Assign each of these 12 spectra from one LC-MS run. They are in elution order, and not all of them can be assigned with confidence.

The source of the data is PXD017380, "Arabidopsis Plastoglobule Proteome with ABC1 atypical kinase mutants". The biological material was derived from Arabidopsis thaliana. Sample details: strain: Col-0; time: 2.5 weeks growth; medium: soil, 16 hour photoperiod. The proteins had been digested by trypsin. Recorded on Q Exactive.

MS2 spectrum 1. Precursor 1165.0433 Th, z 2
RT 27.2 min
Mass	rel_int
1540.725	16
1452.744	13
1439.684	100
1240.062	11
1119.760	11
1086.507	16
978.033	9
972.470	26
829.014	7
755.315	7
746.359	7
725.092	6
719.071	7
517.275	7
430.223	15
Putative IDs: {"STIEETQTPANANPETQSPDAK": "90%"}
Matched peaks: 430.223 [y4]; 746.359 [y7]; 972.470 [y9]; 1086.507 [y10]; 1439.684 [y14]; 1540.725 [y15]

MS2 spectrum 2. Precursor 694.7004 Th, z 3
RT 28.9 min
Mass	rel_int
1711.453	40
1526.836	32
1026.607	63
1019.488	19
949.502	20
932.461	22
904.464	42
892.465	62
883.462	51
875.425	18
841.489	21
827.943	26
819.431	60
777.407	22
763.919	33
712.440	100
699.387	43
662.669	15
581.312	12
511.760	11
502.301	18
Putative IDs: {"ANIEQEGNTVK[Carbamidomethyl]EPIQNIK": "40%", "something else": "60%"}
Matched peaks: 502.301 [y4]; 699.387 [y12++]; 712.440 [y6]; 763.919 [y13++]; 819.431 [y14-NH3++]; 827.943 [y14++]; 841.489 [y7]; 883.462 [y15-H2O++]; 892.465 [y15++]; 1026.607 [y8]; 1526.836 [y13]

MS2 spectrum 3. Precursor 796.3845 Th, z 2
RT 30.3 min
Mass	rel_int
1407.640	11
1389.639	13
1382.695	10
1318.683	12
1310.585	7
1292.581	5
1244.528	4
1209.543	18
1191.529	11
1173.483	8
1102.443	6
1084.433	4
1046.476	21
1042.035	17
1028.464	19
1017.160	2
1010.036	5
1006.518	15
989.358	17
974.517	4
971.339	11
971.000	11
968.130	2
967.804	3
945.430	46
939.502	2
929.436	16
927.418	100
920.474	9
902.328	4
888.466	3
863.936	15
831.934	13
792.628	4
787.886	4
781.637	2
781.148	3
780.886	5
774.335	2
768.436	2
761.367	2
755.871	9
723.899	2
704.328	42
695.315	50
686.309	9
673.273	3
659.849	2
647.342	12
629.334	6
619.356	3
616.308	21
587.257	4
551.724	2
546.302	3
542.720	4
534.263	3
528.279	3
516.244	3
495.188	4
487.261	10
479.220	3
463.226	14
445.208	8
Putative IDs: {"ALPTYTP[Oxidation]ESPGDATR": "35%", "something else": "65%"}
Matched peaks: 445.208 [y4-NH3]; 528.279 [b5-H2O]; 546.302 [b5]; 616.308 [y6]; 629.334 [b6-H2O]; 647.342 [b6]; 686.309 [y7-NH3]; 695.315 [y13-H2O++]; 704.328 [y13++]; 787.886 [prec-NH3++]; 927.418 [y9-H2O]; 945.430 [y9]; 1028.464 [y10-H2O]; 1046.476 [y10]; 1191.529 [y11-H2O]; 1209.543 [y11]; 1292.581 [y12-H2O]; 1310.585 [y12]; 1389.639 [y13-H2O]; 1407.640 [y13]

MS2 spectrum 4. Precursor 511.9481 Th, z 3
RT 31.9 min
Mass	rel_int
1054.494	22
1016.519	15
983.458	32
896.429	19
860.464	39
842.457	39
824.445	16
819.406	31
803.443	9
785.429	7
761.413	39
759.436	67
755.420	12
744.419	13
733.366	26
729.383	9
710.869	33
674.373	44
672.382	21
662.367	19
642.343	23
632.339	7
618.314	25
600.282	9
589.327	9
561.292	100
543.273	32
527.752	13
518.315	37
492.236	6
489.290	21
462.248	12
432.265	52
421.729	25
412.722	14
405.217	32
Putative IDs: {"LPH[Carbamidomethyl]LPGTSIEGVEK": "70%", "something else": "30%"}
Matched peaks: 405.217 [b3]; 421.729 [b8-H2O++]; 462.248 [internal-H[Carbamidomethyl]LPG]; 518.315 [b4]; 543.273 [y5-H2O]; 561.292 [y5]; 672.382 [b6]; 674.373 [y6]; 710.869 [y13++]; 755.420 [b7-H2O]; 761.413 [y7]; 842.457 [b8-H2O]; 860.464 [b8]; 1016.519 [y10]

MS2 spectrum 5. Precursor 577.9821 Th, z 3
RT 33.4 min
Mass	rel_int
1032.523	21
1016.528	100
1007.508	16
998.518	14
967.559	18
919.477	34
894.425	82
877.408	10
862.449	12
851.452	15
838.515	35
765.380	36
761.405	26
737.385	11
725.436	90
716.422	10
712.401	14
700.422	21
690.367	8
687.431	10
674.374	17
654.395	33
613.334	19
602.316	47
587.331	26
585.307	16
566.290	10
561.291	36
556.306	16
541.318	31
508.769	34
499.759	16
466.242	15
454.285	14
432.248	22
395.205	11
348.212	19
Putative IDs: {"KLSDSAYEIALSH[Carbamidomethyl]IK": "65%", "KLSDSAYEIALSHIK[Carbamidomethyl]": "5%", "something else": "30%"}
Same sequence; the site is what is uncertain.
Matched peaks (first sequence): 395.205 [internal-LSH[Carbamidomethyl]]; 454.285 [y3]; 466.242 [internal-ALSH[Carbamidomethyl]]; 541.318 [y4]; 602.316 [b6]; 654.395 [y5]; 725.436 [y6]; 737.385 [a7]; 765.380 [b7]; 838.515 [y7]; 894.425 [b8]; 967.559 [y8]; 1007.508 [b9]

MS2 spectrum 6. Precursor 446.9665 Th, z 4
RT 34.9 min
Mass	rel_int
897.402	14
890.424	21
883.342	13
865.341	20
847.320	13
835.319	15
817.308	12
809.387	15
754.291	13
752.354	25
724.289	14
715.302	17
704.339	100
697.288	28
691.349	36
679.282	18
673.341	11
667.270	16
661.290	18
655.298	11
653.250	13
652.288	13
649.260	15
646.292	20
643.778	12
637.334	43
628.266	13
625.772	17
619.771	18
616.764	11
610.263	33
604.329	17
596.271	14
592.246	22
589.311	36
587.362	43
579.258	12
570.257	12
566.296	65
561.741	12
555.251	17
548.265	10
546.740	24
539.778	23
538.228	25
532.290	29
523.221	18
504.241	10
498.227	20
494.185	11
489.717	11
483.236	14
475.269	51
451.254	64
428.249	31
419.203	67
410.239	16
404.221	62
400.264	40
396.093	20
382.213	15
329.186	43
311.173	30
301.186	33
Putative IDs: {"VSAGLAENQSLSEAWAK plus an aluminium ion in place of three protons (+23.958 Da), site not determined": "40%", "something else": "60%"}
Matched peaks: 404.221 [y3]; 410.239 [b5-H2O]; 428.249 [b5]; 475.269 [y4]; 570.257 [y10-H2O++]; 579.258 [y10++]; 610.263 [y5-H2O]; 628.266 [y5]; 643.778 [y11++]; 697.288 [y6-H2O]; 715.302 [y6]; 897.402 [y8-H2O]

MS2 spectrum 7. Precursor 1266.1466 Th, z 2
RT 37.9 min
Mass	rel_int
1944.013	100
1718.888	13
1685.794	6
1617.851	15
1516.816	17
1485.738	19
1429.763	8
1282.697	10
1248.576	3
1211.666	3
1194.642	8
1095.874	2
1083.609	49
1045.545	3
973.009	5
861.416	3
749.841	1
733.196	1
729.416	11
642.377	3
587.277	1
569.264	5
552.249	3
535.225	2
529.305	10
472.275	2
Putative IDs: {"NLNGSTPQTTSFAQPSGISLGPDLK picked at isotope +1": "99%"}
Matched peaks: 472.275 [y4]; 529.305 [y5]; 569.264 [b6-H2O]; 587.277 [b6]; 642.377 [y6]; 729.416 [y7]; 1083.609 [y11]; 1194.642 [y12-NH3]; 1211.666 [y12]; 1248.576 [b12]; 1282.697 [y13]; 1429.763 [y14]; 1516.816 [y15]; 1617.851 [y16]; 1718.888 [y17]; 1944.013 [y19]

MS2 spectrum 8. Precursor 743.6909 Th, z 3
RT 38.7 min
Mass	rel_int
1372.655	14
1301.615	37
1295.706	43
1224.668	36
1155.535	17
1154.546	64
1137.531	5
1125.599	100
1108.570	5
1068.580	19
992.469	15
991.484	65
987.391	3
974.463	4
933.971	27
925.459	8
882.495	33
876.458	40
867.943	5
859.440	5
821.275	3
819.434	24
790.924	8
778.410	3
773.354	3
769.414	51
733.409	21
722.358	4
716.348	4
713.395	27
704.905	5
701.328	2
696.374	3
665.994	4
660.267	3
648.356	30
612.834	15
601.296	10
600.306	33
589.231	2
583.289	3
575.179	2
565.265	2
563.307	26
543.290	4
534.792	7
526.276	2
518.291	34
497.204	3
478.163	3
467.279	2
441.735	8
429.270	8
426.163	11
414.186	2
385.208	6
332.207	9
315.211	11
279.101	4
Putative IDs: {"AGSM[Oxidation]DNGDGIAVGWLGH[Carbamidomethyl]PVFR": "70%", "something else": "30%"}
Matched peaks: 385.208 [y6++]; 478.163 [b5]; 526.276 [y8-NH3++]; 534.792 [y8++]; 563.307 [y9++]; 575.179 [b6-NH3]; 612.834 [y10++]; 648.356 [y11++]; 704.905 [y12++]; 722.358 [prec-CH4SO+++]; 733.409 [y13++]; 769.414 [y6]; 790.924 [y14++]; 819.434 [y15++]; 821.275 [b9]; 867.943 [y16-NH3++]; 876.458 [y16++]; 882.495 [y7]; 925.459 [y17-NH3++]; 933.971 [y17++]; 987.391 [b11-H2O]; 1068.580 [y8]; 1108.570 [y9-NH3]; 1125.599 [y9]; 1224.668 [y10]; 1295.706 [y11]

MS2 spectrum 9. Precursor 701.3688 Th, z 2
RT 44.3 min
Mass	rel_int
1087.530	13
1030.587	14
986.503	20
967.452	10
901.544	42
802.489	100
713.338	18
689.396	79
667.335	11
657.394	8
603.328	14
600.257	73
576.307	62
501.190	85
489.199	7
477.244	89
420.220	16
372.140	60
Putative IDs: {"[Formyl]-DIDEVILVGGSTR": "90%"}
Matched peaks: 372.140 [b3]; 420.220 [y4]; 477.244 [y5]; 501.190 [b4]; 576.307 [y6]; 600.257 [b5]; 689.396 [y7]; 713.338 [b6]; 802.489 [y8]; 901.544 [y9]; 1030.587 [y10]

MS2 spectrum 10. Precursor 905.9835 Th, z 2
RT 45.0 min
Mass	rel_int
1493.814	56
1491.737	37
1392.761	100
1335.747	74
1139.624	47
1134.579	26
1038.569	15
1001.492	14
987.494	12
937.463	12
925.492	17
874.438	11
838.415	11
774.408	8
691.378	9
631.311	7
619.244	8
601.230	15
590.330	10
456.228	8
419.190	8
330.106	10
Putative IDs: {"GM[Oxidation]LTGPVTILNW[Trp->Kynurenin]SFVR": "35%", "something else": "65%"}
Matched peaks: 419.190 [b4]; 925.492 [y7]; 1038.569 [y8]; 1139.624 [y9]; 1335.747 [y11]; 1392.761 [y12]; 1493.814 [y13]

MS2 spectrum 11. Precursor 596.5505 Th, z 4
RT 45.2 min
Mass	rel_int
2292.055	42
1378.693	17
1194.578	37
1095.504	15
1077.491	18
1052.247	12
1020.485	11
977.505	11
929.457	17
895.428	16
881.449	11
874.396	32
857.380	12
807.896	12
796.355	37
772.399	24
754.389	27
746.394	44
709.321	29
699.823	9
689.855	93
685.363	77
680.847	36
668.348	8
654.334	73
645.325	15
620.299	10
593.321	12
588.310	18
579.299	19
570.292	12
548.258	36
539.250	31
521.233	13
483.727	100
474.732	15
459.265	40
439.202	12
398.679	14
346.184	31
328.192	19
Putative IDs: {"VDLYENGTIAIVEAVSPELGNR with an aluminium ion in place of three protons (+23.958 Da) (unlocalised)": "90%"}
Matched peaks: 328.192 [b3]; 346.184 [y3]; 398.679 [y7++]; 439.202 [y8-H2O++]; 459.265 [y4]; 474.732 [y9-H2O++]; 483.727 [y9++]; 539.250 [y10-H2O++]; 548.258 [y10++]; 620.299 [b5]; 645.325 [y12-H2O++]; 654.334 [y12++]; 680.847 [y13-H2O++]; 689.855 [y13++]; 709.321 [y6]; 746.394 [y14++]; 796.355 [y7]; 874.396 [b8-H2O]; 895.428 [y8]; 1077.491 [y10-H2O]; 1095.504 [y10]; 1194.578 [y11]; 1378.693 [y13]

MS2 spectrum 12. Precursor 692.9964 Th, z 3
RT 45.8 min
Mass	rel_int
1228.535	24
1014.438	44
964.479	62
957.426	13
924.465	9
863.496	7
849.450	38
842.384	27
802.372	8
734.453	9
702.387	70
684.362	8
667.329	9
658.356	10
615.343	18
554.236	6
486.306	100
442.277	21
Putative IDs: {"VEIESLFDGVDFSEPLTR and an aluminium ion in place of three protons (+23.958 Da), position not fixed by the fragments": "40%", "something else": "60%"}
Matched peaks: 486.306 [y4]; 615.343 [y5]; 684.362 [y6-H2O]; 702.387 [y6]; 842.384 [b7]; 849.450 [y7]; 957.426 [b8]; 964.479 [y8]; 1014.438 [b9]; 1228.535 [b11]